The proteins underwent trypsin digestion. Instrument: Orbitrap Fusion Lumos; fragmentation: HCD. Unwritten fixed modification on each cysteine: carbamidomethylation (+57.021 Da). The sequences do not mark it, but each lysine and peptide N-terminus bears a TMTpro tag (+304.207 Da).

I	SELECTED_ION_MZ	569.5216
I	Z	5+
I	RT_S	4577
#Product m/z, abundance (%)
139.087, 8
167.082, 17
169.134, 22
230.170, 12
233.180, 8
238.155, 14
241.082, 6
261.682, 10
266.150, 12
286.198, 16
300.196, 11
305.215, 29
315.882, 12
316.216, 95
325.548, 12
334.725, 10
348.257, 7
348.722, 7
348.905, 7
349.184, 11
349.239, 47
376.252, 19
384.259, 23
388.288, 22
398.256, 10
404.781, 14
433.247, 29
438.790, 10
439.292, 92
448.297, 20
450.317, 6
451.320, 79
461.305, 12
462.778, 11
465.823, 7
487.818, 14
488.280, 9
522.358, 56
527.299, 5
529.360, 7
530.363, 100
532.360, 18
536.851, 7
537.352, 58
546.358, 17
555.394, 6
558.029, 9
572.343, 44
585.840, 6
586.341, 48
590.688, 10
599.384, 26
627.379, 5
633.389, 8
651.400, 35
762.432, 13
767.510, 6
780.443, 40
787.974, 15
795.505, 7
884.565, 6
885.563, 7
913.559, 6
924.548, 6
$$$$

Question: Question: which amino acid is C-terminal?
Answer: It is lysine (K).

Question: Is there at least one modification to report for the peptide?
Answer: Yes, as follows: phosphorylation on S3 and phosphorylation on S8.

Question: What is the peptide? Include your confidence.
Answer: AKS[Phospho]PVPKS[Phospho]PVEEAK
Certainty: 99%
Alternative assignments: none found

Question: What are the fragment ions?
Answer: y2²⁺ 261.682 | intact tag 305.215 | a1 348.257 | b1 376.252 | b2²⁺ 404.781 | b3-H3PO4²⁺ 439.292 | y1 451.320 | b4-H3PO4²⁺ 487.818 | b3²⁺ 488.280 | y2 522.358 | b5-H3PO4²⁺ 537.352 | b5²⁺ 586.341 | y3-H2O 633.389 | y3 651.400 | y4-H2O 762.432 | y4 780.443 | y9-H3PO4²⁺ 787.974